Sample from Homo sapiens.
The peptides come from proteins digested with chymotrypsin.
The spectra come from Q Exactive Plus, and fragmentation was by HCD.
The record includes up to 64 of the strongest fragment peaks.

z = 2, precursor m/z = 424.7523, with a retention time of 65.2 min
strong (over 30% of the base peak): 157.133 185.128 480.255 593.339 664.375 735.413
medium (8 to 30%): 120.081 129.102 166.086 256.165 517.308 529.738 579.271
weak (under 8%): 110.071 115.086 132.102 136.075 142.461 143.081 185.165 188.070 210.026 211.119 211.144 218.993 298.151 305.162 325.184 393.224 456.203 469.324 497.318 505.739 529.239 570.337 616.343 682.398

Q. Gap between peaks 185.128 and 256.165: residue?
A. The difference is 71.037, which corresponds to alanine (A), residue mass 71.037.

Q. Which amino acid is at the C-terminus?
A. F (phenylalanine).

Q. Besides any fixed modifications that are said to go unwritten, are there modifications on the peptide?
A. Nope.

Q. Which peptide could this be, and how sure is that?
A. IAAISARF
ID confidence: 0.99
Runners-up: none

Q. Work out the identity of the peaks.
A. 664.375 = y(6); 735.413 = y(7); 157.133 = a(2); 185.128 = b(2); 480.255 = y(4); 593.339 = y(5); 120.081 = imm. F; 256.165 = b(3); 166.086 = y(1); 393.224 = y(3); 305.162 = y(2)-NH3; 115.086 = internal AA-CO; 143.081 = internal AA

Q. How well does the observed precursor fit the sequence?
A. m/z (calc) = 424.7531; error = -1.8 ppm.

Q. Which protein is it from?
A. Cytoplasmic polyadenylation element-binding protein 2 (CPEB2, Q7Z5Q1), residues 496 to 503; it is shared, with other genes numbering 2.

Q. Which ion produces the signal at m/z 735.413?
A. It is y(7) at m/z 735.413: the last 7 residues (AAISARF), charge 1+.

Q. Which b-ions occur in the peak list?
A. b2 and b3.